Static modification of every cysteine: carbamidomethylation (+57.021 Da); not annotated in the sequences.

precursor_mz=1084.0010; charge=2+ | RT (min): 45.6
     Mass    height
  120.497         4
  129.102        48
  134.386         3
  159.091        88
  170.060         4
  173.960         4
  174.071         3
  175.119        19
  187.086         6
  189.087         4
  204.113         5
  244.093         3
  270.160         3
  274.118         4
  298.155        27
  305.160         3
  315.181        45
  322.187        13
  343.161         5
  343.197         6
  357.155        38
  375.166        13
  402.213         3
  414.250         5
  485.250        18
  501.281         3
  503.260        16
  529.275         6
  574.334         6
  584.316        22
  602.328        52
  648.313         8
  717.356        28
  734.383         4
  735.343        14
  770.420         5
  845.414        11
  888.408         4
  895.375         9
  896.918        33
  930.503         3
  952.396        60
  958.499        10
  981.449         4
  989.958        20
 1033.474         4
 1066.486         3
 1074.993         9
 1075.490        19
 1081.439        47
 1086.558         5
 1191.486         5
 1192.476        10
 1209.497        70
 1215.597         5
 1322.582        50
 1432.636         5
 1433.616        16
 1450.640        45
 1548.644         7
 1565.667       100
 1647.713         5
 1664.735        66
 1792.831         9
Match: TSWKVDQLQEGCSYYFR, near certain, 99%
Modifications: only the fixed ones
Molecular formula: C97H139N25O30S
Precursor error: +1.6 ppm
Intensity explained: 89%
From protein: Titin (TTN, Q8WZ42)
Position in protein: 22935-22951
Organism: Homo sapiens
Observed mass: 2165.987 Da
Peak assignments:
  159.091 imm. W
  175.119 y1
  189.087 b2
  244.093 int DQ
  274.118 int SW
  305.160 y2-NH3
  315.181 int WK
  322.187 y2
  343.161 int VDQ
  343.197 int KVD
  357.155 b3-H2O
  375.166 b3
  402.213 int SWK
  414.250 int WKV
  485.250 y3
  501.281 int SWKV
  503.260 b4
  529.275 int WKVD
  574.334 a5
  584.316 b5-H2O
  602.328 b5
  648.313 y4
  717.356 b6
  735.343 y5
  845.414 b7
  888.408 y14-NH3 2+
  895.375 y6
  896.918 y14 2+
  930.503 a8
  952.396 y7
  958.499 b8
  981.449 y15-NH3 2+
  989.958 y15 2+
  1033.474 y16 2+
  1074.993 prec-H2O 2+
  1075.490 prec-NH3 2+
  1081.439 y8
  1086.558 b9
  1191.486 y9-H2O
  1192.476 y9-NH3
  1209.497 y9
  1215.597 b10
  1322.582 y10
  1433.616 y11-NH3
  1450.640 y11
  1548.644 y12-NH3
  1565.667 y12
  1647.713 y13-NH3
  1664.735 y13
  1792.831 y14

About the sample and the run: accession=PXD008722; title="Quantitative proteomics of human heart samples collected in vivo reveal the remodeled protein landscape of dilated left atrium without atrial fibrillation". Sample from Homo sapiens. Sample conditions: material: right atrium biopsy; clinical group: mitral valve regurgitation; fraction: 1. Digestion protease: trypsin. Fragment spectra were generated by HCD and measured on Q Exactive.